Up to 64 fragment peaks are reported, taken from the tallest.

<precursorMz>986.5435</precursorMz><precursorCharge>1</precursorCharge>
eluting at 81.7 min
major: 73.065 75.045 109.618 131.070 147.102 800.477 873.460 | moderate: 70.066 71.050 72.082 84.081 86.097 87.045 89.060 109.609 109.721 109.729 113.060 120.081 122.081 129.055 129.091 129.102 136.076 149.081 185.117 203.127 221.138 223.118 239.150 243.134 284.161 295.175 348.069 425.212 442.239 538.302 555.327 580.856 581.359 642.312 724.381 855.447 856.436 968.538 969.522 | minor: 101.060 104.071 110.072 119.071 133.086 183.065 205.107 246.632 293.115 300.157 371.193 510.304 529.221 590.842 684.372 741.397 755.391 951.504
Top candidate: GEVRIWNL (99%)
Molecular formula: C45H71N13O12
Calculated mass: 985.5345 Da
Intensity explained: 25%
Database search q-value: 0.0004
Protein match: DDB1- and CUL4-associated factor 13 (DCAF13, Q9NV06)
Position in protein: 89-96
Neutral mass: 985.536 Da
Matched peaks: imm V 72.082 | imm L/I 86.097 | b4-NH3 425.212 | b4 442.239 | b5-NH3 538.302 | b5 555.327 | y5-NH3 684.372 | b6-NH3 724.381 | b6 741.397 | y6 800.477 | b7 855.447 | prec-H2O 968.538 | prec-NH3 969.522

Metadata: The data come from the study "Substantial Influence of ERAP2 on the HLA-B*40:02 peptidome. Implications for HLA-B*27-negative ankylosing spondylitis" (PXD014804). Source organism: Homo sapiens. Conditions of this sample: strain: HMy2.C1R transfected with HLA-B*40:02; material: B lymphoblastoid cells; extract: HLA class I-bound peptides (W6/32 immunoaffinity, acid elution). Protease treatment was omitted before the peptides were measured. Instrument = Q Exactive; fragmentation = HCD.